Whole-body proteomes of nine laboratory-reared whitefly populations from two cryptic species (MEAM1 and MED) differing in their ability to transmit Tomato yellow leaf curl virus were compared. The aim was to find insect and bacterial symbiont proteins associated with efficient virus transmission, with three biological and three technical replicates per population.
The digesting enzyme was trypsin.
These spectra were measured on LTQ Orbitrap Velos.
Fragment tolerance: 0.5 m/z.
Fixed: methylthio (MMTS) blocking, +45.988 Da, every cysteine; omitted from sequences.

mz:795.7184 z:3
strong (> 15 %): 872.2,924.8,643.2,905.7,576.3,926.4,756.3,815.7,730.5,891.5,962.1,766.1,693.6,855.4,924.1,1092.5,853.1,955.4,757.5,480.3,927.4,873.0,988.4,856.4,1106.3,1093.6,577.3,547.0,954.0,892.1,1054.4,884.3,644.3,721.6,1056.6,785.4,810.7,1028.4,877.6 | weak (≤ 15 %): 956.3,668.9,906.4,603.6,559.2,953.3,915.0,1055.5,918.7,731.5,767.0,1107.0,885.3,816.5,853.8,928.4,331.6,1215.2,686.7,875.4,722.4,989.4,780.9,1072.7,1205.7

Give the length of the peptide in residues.
21 residues.

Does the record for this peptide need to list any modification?
No reportable modification.

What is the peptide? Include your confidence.
QGQYVPMAIEDQVAVIYCGVR - 0.99

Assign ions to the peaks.
480.3: y4 | 559.2: b10²⁺ or b5-NH3 | 576.3: b5 | 643.2: y5 | 644.3: y5 13C | 730.5: b13²⁺ | 756.3: y6 | 757.5: y6 13C | 766.1: b14²⁺ | 815.7: b15²⁺ | 855.4: y7 | 856.4: y7 13C | 872.2: b16²⁺ | 875.4: b8 | 905.7: y16²⁺ | 926.4: y8 | 927.4: y8 13C | 954.0: b17²⁺ | 955.4: y17²⁺ | 988.4: b9 | 989.4: b9 13C | 1056.6: b19²⁺ | 1106.3: b20²⁺